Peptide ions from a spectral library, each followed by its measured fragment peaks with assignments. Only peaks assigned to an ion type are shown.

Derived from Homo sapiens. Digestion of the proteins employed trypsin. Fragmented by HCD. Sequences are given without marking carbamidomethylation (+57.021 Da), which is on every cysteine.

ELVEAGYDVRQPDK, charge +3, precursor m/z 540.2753
574.788 ... 999 y10^2; 639.309 ... 794 y11^2; 215.139 ... 733 a2; 630.305 ... 489 y11-H2O^2; 136.076 ... 412 imm Y;
147.113 ... 379 y1; 688.845 ... 340 y12^2; 371.716 ... 299 y6^2; 229.119 ... 256 VE internal; 243.134 ... 254 b2;
129.102 ... 246 y1-H2O; 201.124 ... 241 VE-CO internal; 130.086 ... 216 y1-NH3; 102.055 ... 207 a1; 324.190 ... 201 b3-H2O;
857.447 ... 177 y7; 742.423 ... 170 y6; 643.351 ... 142 y5; 510.758 ... 121 y8^2; 359.193 ... 108 y3;
225.122 ... 102 b2-H2O; 429.224 ... 101 y7^2; 1077.528 ... 97 y9; 1148.570 ... 95 y10; 213.087 ... 43 PD internal;
336.120 ... 41 GYD internal; 262.140 ... 38 y2; 300.156 ... 36 VEA internal; 497.247 ... 32 RQPD internal
Assignment confidence: 99%

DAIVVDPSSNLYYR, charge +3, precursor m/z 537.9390
501.247 ... 999 y3; 300.155 ... 679 b3; 187.071 ... 453 b2; 999.490 ... 381 y8; 338.182 ... 348 y2;
159.077 ... 346 a2; 500.249 ... 343 y8^2; 614.333 ... 315 y4; 815.405 ... 302 y6; 171.149 ... 256 VV-CO internal;
399.226 ... 250 b4; 728.373 ... 244 y5; 185.165 ... 185 IV-CO internal; 213.160 ... 179 IV internal; 902.437 ... 170 y7;
314.171 ... 166 VVD internal; 1114.517 ... 165 y9; 175.119 ... 147 y1; 199.144 ... 142 VV internal; 272.160 ... 135 a3;
185.092 ... 110 PS internal; 798.380 ... 83 y6-NH3; 427.256 ... 77 IVVD internal; 498.297 ... 70 b5; 981.479 ... 68 y8-H2O;
215.103 ... 63 VD internal; 136.076 ... 59 imm Y; 613.321 ... 58 b6; 491.738 ... 56 y8-NH3^2; 202.082 ... 54 SN internal;
557.762 ... 49 y9^2; 866.420 ... 47 b9-H2O; 885.419 ... 42 y7-NH3; 300.120 ... 42 DPS internal; 321.156 ... 41 y2-NH3;
491.243 ... 41 y8-H2O^2; 213.087 ... 40 DP internal; 386.167 ... 38 PSSN internal; 167.082 ... 37 PS-H2O internal; 282.108 ... 37 DPS-H2O internal;
157.097 ... 35 PS-CO internal; 711.347 ... 35 y5-NH3; 1096.501 ... 32 y9-H2O; 371.229 ... 30 a4; 1213.588 ... 30 y10
Assignment confidence: 99%